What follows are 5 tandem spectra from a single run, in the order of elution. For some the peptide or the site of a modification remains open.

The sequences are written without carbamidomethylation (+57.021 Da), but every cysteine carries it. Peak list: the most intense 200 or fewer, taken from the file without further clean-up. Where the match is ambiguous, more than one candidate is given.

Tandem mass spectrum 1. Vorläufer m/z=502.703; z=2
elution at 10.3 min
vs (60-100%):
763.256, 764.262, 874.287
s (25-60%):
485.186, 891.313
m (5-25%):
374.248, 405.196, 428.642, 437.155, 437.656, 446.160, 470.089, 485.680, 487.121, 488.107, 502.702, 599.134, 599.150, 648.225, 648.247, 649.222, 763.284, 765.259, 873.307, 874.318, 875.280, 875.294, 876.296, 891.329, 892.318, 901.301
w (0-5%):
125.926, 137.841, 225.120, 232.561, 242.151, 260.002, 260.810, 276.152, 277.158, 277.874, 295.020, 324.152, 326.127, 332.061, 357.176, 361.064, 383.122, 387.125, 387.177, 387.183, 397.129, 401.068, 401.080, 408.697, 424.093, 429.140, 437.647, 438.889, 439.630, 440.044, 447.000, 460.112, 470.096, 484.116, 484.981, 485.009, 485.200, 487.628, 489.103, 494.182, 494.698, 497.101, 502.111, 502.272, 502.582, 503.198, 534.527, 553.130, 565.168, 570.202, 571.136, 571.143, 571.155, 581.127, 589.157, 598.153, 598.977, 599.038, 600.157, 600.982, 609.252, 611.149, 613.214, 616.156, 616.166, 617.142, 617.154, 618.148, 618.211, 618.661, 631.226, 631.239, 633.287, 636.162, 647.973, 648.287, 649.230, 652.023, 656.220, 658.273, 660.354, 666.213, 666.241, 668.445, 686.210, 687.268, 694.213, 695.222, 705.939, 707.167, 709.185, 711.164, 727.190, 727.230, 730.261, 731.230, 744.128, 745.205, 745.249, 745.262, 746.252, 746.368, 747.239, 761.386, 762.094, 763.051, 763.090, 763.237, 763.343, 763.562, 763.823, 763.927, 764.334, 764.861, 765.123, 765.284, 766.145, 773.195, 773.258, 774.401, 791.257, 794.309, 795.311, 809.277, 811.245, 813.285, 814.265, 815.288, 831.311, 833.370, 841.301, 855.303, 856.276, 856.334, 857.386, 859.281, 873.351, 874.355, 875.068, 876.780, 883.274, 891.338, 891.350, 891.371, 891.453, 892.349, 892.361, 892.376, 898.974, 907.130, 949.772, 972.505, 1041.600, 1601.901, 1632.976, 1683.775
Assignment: LQDY[+79.9663]EEK (99%)
Annotated peaks:
m/z 276.15: y2
m/z 405.20: y3
m/z 648.23: y4
m/z 763.26: y5
m/z 891.31: y6
m/z 446.16: y6²⁺
m/z 242.15: b2
m/z 357.18: b3
m/z 387.18: y3-H2O
m/z 745.25: y5-H2O
m/z 873.31: y6-H2O
m/z 874.29: y6-NH3
m/z 437.16: y6-H2O²⁺
m/z 437.65: y6-NH3²⁺
m/z 225.12: b2-NH3
m/z 494.18: precursor-NH3²⁺
m/z 502.70: precursor²⁺
m/z 470.10: internal DY[+79.9663]E-H2O
m/z 487.12: internal QDY[+79.9663]
m/z 488.11: internal DY[+79.9663]E
m/z 616.17: internal QDY[+79.9663]E
m/z 437.66: y6-H2O²⁺ M+1
m/z 874.32: y6-H2O M+1

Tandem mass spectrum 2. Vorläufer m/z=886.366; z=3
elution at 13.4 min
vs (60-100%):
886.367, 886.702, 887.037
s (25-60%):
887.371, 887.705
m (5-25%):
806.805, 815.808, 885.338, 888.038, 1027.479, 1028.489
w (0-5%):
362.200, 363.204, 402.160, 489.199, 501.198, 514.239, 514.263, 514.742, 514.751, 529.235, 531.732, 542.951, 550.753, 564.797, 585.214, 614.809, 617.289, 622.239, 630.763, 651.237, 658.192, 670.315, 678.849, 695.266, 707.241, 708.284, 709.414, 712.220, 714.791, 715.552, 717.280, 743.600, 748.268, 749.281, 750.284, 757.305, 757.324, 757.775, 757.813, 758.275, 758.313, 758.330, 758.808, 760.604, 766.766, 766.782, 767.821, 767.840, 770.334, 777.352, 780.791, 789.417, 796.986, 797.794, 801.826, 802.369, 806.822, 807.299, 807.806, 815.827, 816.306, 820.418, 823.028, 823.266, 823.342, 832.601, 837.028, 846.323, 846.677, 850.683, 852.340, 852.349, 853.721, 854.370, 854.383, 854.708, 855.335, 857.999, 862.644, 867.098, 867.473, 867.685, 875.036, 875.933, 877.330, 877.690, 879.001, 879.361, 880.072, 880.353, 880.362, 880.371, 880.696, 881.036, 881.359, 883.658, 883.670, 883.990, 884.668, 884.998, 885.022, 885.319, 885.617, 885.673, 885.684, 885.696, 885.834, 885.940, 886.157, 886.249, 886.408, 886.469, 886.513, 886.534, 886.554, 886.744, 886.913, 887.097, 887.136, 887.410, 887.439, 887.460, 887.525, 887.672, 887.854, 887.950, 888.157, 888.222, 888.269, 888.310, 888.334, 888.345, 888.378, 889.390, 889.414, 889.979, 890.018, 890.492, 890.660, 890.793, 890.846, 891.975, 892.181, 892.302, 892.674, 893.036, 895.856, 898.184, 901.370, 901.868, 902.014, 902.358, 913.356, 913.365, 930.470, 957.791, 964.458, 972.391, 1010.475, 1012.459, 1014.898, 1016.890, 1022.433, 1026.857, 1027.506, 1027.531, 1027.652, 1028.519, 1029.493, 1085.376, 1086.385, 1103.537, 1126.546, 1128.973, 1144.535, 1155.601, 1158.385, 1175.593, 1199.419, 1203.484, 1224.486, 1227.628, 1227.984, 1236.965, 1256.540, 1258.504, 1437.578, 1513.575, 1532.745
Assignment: GNTES[+79.9663]KTDGDDTETVPSEQSHASGK (20%) or GNTESKT[+79.9663]DGDDTETVPSEQSHASGK (15%) or GNTESKTDGDDTET[+79.9663]VPSEQSHASGK (10%) or GNT[+79.9663]ESKTDGDDTETVPSEQSHASGK (10%) or none of these (45%)
These differ only in where the modification sits.
Annotated peaks, assuming the first:
m/z 362.20: y4
m/z 1027.48: y10
m/z 514.24: y10²⁺
m/z 1126.55: y11
m/z 402.16: b4
m/z 1085.38: b10
m/z 651.24: b12²⁺
m/z 815.81: b15²⁺
m/z 972.39: b18²⁺
m/z 670.32: y13-NH3²⁺
m/z 1203.48: b12-H3PO4
m/z 707.24: b13-NH3²⁺
m/z 717.28: b14-H3PO4²⁺
m/z 757.78: b14-NH3²⁺
m/z 806.81: b15-H2O²⁺
m/z 855.34: b16-H2O²⁺
m/z 853.72: precursor-H3PO4³⁺
m/z 880.35: precursor-H2O³⁺
m/z 886.37: precursor³⁺
m/z 514.74: y10²⁺ M+1
m/z 758.28: b14-NH3²⁺ M+1
m/z 816.31: b15²⁺ M+1
m/z 1086.39: b10 M+1

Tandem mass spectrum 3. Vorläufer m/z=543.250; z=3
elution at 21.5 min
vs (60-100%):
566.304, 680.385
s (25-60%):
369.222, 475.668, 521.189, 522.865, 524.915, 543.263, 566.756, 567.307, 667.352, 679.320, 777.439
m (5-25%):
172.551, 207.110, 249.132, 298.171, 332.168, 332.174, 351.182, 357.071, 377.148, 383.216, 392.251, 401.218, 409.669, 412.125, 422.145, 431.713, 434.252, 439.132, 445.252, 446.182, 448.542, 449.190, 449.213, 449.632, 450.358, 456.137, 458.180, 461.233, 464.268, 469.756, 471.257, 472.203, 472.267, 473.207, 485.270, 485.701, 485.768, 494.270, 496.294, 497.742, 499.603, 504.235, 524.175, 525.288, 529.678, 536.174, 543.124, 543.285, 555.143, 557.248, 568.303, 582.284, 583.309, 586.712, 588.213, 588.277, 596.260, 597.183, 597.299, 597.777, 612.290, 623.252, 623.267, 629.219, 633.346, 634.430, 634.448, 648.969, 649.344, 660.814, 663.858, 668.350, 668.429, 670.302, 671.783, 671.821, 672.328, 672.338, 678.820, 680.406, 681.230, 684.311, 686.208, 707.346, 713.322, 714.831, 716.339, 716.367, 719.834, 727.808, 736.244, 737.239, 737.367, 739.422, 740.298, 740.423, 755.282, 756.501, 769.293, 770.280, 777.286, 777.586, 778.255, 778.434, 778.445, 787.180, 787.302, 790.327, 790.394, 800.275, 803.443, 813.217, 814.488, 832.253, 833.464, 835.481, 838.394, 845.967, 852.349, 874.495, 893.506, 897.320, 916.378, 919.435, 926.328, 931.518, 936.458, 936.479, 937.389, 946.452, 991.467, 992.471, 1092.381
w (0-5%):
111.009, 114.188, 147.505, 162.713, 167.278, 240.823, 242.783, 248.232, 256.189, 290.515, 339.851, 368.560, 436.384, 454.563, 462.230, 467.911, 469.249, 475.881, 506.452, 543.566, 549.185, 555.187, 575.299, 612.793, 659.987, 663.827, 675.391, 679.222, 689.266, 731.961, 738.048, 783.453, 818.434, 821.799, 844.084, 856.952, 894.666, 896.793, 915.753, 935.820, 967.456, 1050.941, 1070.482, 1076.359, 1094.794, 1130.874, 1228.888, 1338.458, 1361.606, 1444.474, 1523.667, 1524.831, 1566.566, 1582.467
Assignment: GGGGGPAY[+79.9663]GPPPSLHAR (90%)
Annotated peaks:
m/z 383.22: y3
m/z 680.39: y6
m/z 777.44: y7
m/z 874.50: y8
m/z 931.52: y9
m/z 671.82: y12²⁺
m/z 566.30: y5-NH3
m/z 719.83: y14-H2O²⁺
m/z 679.22: b8-H2O
m/z 736.24: b9-H2O
m/z 567.31: y5-NH3 M+1
m/z 672.33: y12²⁺ M+1

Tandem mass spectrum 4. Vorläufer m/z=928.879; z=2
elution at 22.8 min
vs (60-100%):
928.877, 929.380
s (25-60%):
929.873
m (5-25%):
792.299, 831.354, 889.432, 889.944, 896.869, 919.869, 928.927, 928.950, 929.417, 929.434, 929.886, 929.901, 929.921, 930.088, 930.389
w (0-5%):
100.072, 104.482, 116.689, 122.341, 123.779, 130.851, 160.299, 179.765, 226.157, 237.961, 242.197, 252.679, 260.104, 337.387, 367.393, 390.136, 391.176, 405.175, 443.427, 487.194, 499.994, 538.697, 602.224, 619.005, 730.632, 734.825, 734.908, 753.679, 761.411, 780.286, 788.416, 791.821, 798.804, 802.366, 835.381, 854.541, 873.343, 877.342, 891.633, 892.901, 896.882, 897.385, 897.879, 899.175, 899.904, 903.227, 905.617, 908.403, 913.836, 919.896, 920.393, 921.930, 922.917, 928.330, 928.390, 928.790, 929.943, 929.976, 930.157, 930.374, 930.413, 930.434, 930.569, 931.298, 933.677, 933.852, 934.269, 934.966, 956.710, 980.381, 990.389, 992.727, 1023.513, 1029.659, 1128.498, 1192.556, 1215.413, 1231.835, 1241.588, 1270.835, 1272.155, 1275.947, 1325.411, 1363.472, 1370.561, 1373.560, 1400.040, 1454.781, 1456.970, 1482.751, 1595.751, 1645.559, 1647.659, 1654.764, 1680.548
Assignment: FQEEMDTVM[+15.9949]KDPY[+79.9663]K (90%)
Annotated peaks:
m/z 390.14: y2
m/z 487.19: y3
m/z 602.22: y4
m/z 877.34: y6
m/z 405.18: b3
m/z 780.29: b6
m/z 1370.56: b11
m/z 1128.50: y9-CH4SO
m/z 896.88: precursor-CH4SO²⁺
m/z 919.87: precursor-H2O²⁺
m/z 928.88: precursor²⁺
m/z 897.39: precursor-CH4SO²⁺ M+1
m/z 897.88: precursor-CH4SO²⁺ M+2
m/z 929.38: precursor²⁺ M+1

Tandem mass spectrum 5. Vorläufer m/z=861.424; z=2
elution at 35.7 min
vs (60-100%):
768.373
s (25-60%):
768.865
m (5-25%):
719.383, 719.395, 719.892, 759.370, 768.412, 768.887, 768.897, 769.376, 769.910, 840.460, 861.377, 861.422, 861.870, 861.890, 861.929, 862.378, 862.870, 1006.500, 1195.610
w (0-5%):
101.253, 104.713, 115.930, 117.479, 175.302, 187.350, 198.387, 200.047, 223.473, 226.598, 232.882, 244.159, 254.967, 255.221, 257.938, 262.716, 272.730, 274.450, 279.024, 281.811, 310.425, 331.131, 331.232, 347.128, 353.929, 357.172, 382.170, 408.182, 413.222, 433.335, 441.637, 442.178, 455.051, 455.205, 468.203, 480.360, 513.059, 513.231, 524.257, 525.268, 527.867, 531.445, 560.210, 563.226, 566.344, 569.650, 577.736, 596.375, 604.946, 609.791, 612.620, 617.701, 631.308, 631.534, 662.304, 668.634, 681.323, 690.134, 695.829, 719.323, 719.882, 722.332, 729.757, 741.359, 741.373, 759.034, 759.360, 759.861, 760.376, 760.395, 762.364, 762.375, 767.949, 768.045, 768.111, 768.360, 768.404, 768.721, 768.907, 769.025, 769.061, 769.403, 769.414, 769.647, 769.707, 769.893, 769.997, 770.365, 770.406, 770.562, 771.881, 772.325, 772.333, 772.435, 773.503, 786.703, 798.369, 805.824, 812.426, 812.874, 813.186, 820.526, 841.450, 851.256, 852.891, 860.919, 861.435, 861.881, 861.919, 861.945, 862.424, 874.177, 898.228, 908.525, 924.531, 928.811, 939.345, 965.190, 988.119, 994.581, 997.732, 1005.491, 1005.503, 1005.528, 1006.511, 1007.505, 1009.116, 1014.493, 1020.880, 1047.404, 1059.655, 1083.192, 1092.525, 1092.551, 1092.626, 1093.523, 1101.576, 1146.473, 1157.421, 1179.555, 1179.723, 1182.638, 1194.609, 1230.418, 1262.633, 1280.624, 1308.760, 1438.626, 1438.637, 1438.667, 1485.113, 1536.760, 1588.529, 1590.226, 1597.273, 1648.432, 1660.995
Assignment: SVPGTTSSPLVGDIS[+79.9663]PK (90%)
Annotated peaks:
m/z 524.26: y4
m/z 1005.50: y9
m/z 1092.53: y10
m/z 1179.56: y11
m/z 1280.62: y12
m/z 1438.67: y14
m/z 768.37: y15²⁺
m/z 1182.64: y12-H3PO4
m/z 719.38: y15-H3PO4²⁺
m/z 759.37: y15-H2O²⁺
m/z 759.86: y15-NH3²⁺
m/z 525.27: b6-H2O
m/z 812.43: precursor-H3PO4²⁺
m/z 861.42: precursor²⁺
m/z 719.88: y15-H3PO4²⁺ M+1
m/z 1006.51: y9 M+1
m/z 1093.52: y10 M+1

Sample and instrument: Organism(s): Homo sapiens. Recorded for this sample: strain: HEK293T; material: cell lysate; extract: TiO2 phosphopeptide enrichment. enzyme=trypsin.